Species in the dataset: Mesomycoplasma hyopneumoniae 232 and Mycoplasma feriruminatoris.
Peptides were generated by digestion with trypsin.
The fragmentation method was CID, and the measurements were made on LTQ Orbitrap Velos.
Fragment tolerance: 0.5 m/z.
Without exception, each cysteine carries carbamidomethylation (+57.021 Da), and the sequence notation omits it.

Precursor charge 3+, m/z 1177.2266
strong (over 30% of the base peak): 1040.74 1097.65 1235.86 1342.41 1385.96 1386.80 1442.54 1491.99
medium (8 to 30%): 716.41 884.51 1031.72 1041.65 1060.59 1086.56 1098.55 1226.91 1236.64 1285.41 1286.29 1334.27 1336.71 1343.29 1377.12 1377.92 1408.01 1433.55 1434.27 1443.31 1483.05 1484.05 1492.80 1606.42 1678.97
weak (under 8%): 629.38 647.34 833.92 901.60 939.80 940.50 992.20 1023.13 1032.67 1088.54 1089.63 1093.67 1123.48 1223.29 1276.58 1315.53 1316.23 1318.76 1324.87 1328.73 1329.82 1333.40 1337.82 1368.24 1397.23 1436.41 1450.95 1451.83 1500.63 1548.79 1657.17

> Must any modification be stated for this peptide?
None.

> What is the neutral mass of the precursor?
3528.658 Da; that is (m/z − 1.00728) times 3.

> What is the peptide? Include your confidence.
  FATDIVISNVEFNPSQTSGGHNQGQGQGQDLQR (0.99)

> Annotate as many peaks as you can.
y6: 716.41
y8: 901.60
y10: 1086.56
y12: 1328.73
y16(2+): 833.92
y19(2+): 992.20
y20(2+): 1040.74
y21(2+): 1097.65
y23(2+): 1235.86
y24(2+): 1285.41
y25(2+): 1342.41
y26(2+): 1385.96
y27(2+): 1442.54
y28(2+): 1491.99
b6: 647.34
b10: 1060.59
b12: 1336.71
b27(2+): 1408.01
b28(2+): 1436.41
y20-H2O(2+): 1031.72
y21-H2O(2+): 1088.54
b6-H2O: 629.38
b12-H2O: 1318.76
y17(2+) or y8-NH3: 884.51
y26-NH3(2+) or y26-H2O(2+): 1377.12
y12 isotope: 1329.82
b12 isotope: 1337.82